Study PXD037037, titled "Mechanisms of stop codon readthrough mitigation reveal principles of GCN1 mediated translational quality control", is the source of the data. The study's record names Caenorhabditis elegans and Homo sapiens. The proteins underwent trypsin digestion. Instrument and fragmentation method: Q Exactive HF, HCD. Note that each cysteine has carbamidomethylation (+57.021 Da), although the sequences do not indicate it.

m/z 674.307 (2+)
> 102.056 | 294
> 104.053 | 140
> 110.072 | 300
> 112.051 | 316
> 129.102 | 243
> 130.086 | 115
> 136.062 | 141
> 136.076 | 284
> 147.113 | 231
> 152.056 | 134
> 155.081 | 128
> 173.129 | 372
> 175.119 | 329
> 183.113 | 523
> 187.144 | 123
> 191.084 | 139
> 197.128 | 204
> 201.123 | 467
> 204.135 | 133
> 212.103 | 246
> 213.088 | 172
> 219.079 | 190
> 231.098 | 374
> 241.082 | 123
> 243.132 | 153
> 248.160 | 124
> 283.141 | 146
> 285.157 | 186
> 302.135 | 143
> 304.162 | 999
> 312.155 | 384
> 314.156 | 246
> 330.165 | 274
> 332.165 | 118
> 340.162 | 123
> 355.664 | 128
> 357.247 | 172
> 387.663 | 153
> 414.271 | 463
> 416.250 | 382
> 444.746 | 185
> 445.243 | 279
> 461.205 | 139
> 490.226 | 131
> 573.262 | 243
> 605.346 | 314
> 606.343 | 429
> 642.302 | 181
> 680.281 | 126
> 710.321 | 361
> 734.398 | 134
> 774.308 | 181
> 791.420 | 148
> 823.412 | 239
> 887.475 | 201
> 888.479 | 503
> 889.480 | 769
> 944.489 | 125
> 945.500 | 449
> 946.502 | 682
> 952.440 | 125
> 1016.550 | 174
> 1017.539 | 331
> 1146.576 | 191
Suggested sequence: MSLELHM(ox)ADER, 0.99
Mods: oxidation on M7 | Formula: C54H90N16O20S2 | Calculated mass: 1346.5959 Da | Explained intensity: 26% | Backbone bonds with an ion: 7 of 10 | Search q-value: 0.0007 | From protein: NADH dehydrogenase [ubiquinone] 1 beta subcomplex subunit 6 (ndub-6, Q23597) | Protein positions: 41-51 | Order taken from the database: M1-S2, H6-M7, A8-D9
Fragment matches:
| m/z | ion |
|---|---|
| 175.119 | y1 |
| 304.162 | y2 |
| 490.226 | y4 |
| 774.308 | y6 |
| 387.663 | y6 2+ |
| 219.079 | b2 |
| 332.165 | b3 |
| 461.205 | b4 |
| 573.262 | y5-CH4SO |
| 710.321 | y6-CH4SO |
| 355.664 | y6-CH4SO 2+ |
| 314.156 | b3-H2O |
| 191.084 | a2 |
| 642.302 | precursor-CH4SO 2+ |
| 102.056 | imm E |
| 104.053 | imm M |
| 110.072 | imm H |